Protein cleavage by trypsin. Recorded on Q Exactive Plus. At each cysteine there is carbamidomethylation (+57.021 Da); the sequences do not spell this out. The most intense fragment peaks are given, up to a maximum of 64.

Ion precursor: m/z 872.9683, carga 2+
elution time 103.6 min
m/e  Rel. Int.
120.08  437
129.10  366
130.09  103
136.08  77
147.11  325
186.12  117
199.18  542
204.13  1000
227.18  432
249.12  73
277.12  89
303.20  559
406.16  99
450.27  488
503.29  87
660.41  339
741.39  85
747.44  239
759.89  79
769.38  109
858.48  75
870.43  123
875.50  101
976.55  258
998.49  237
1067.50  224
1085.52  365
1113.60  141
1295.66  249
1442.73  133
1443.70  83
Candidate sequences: {"IIFEEHTQSPIFVGK": "low", "IIFEEHTQSPLFVGK": "low"}
I/L variants: identical fragment masses.
Neutral mass: 1743.922 Da
Ion assignments for the leading candidate: 120.08 immonium F, 129.10 y1-H2O, 130.09 y1-NH3, 147.11 y1, 186.12 y2-H2O, 199.18 a2, 204.13 y2, 227.18 b2, 249.12 internal FE-CO, 277.12 internal FE, 303.20 y3, 406.16 internal FEE, 450.27 y4, 503.29 b4, 660.41 y6, 741.39 a6, 747.44 y7, 759.89 y13 2+, 769.38 b6, 870.43 b7, 875.50 y8, 976.55 y9, 998.49 b8, 1085.52 b9, 1113.60 y10, 1295.66 b11, 1442.73 b12